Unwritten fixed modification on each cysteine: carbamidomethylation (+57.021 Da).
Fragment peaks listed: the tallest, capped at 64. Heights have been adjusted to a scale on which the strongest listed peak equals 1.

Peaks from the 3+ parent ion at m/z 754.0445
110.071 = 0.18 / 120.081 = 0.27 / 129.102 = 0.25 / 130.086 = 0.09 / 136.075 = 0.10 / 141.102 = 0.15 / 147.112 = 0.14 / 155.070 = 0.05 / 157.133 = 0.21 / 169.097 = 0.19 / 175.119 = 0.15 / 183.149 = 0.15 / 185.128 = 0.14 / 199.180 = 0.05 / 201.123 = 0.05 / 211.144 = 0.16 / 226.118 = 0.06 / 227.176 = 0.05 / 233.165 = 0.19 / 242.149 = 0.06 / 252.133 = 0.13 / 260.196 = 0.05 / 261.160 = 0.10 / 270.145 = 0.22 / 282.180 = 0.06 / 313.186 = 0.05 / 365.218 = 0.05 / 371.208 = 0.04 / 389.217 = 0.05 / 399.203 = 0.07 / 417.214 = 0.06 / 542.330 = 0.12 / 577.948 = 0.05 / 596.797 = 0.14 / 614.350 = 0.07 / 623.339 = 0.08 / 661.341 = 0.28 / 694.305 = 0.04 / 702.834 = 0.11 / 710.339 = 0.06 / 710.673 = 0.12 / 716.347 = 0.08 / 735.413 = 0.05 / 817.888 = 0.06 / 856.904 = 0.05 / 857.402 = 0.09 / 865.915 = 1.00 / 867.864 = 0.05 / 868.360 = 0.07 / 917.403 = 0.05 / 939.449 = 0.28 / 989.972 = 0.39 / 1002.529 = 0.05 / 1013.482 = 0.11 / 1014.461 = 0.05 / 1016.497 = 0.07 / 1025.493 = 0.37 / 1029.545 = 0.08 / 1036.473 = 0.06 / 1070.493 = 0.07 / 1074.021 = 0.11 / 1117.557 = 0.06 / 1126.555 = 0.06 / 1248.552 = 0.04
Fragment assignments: 175.119 y1+, 661.341 y5+, 1036.473 y8+, 596.797 y9++, 702.834 y11++, 865.915 y14++, 989.972 y16++, 1025.493 y17++, 1074.021 y18++, 716.347 y18+++, 211.144 b2+, 282.180 b3+, 856.904 y14-H2O++, 857.402 y14-NH3++, 365.218 b4-H2O+, 183.149 a2+, 141.102 internal PA-CO, 169.097 internal PA, 226.118 internal QP, 252.133 internal PAT-H2O, 270.145 internal PAT, 417.214 internal PATF, 120.081 imm F, 136.075 imm Y
Call: LPATFPTQPDRPYDSNVWR
Confidence: 0.99
Mods: none
Calculated mass: 2259.1073 Da
Mass error: +1.9 ppm
Source protein: Testis-expressed protein 52 (TEX52, A6NCN8)
Species: Homo sapiens
Neutral mass: 2259.112 Da

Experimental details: The sample under study is from Homo sapiens. Sample details: material: ejaculated spermatozoa. The proteins were cleaved with trypsin. Ion dissociation was performed by HCD.